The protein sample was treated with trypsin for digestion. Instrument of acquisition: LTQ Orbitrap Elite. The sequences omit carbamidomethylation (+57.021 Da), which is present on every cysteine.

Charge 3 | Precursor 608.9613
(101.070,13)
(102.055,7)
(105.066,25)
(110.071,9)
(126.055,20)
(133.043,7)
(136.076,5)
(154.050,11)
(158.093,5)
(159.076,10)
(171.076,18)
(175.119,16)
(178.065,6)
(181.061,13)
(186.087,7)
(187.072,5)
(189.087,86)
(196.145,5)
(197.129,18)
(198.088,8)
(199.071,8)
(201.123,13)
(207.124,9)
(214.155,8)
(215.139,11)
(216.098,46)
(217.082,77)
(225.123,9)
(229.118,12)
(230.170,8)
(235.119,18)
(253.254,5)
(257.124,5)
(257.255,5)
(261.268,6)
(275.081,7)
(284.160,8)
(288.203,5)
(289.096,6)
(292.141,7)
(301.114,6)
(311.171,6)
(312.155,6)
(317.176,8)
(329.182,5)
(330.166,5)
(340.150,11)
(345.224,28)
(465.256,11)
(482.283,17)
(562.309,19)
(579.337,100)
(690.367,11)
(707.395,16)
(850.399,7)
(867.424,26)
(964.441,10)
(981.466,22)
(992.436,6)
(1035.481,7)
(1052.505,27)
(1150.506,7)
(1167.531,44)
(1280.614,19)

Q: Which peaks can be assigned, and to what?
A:
175.119: y1 +R
288.203: y2 +I
345.224: y3 +G
482.283: y4 +H
579.337: y5 +P
707.395: y6 +Q
867.424: y7 +C
981.466: y8 +N
1052.505: y9 +A
1167.531: y10 +D
1280.614: y11 +L
217.082: b2 +SE
330.166: b3 +I
158.093: y1-NH3
465.256: y4-NH3
562.309: y5-NH3
690.367: y6-NH3
850.399: y7-NH3
964.441: y8-NH3
1035.481: y9-NH3
1150.506: y10-NH3
199.071: b2-H2O
312.155: b3-H2O
189.087: a2
159.076: internal DA-CO
186.087: internal AN
187.072: internal DA
198.088: internal SQ-H2O
201.123: internal IS
207.124: internal PH-CO
216.098: internal SQ
229.118: internal LD
235.119: internal PH
275.081: internal NC
289.096: internal CQ
292.141: internal PHG
301.114: internal DAN
311.171: internal ISQ-H2O
329.182: internal ISQ
101.070: immonium Q
102.055: immonium E
110.071: immonium H
133.043: immonium C(cam)

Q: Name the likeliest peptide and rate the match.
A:
1) SEISQLDANCQPHGIR | 99%

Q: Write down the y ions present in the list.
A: y1, y2, y3, y4, y5, y6, y7, y8, y9, y10 and y11.

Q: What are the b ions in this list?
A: b2 and b3.